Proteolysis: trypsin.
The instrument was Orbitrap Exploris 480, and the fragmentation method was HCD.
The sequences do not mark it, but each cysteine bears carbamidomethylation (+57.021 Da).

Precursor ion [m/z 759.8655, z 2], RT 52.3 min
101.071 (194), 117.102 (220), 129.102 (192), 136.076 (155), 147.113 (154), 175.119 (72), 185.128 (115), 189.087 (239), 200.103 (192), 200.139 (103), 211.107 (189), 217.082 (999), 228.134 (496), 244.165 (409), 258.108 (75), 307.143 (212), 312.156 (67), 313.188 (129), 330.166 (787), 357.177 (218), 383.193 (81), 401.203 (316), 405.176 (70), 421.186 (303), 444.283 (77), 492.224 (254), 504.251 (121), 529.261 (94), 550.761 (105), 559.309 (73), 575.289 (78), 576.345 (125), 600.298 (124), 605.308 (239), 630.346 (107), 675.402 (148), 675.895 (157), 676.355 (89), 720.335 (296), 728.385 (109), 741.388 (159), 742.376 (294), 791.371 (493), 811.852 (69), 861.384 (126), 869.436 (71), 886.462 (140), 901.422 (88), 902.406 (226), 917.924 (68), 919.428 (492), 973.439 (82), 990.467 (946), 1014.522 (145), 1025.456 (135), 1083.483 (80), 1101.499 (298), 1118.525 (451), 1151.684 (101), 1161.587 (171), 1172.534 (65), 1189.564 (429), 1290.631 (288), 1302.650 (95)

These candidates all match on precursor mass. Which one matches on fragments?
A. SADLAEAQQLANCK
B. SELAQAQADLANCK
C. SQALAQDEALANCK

(B)

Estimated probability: 99%
Marked peaks: 101.071: immonium Q; 129.102: y1-H2O; 147.113: y1; 185.128: internal LA; 189.087: a2; 200.103: internal AQ; 217.082: b2; 307.143: y2; 312.156: b3-H2O; 313.188: internal LAQ; 330.166: b3; 383.193: b4-H2O; 401.203: b4; 421.186: y3; 492.224: y4; 529.261: b5; 550.761: y10-H2O(2+); 600.298: b6; 605.308: y5; 720.335: y6; 791.371: y7; 901.422: y8-H2O; 902.406: y8-NH3; 919.428: y8; 973.439: y9-NH3; 990.467: y9; 1101.499: y10-NH3; 1118.525: y10; 1172.534: y11-NH3; 1189.564: y11; 1302.650: y12
Further peaks fit a co-eluting peptide: VQEFQQQADSLPK [z=2] - 228.134: b2; 244.165: y2; 357.177: b3; 444.283: y4; 559.309: y5; 630.346: y6; 886.462: y8; 1014.522: y9; 1161.587: y10; 1290.631: y11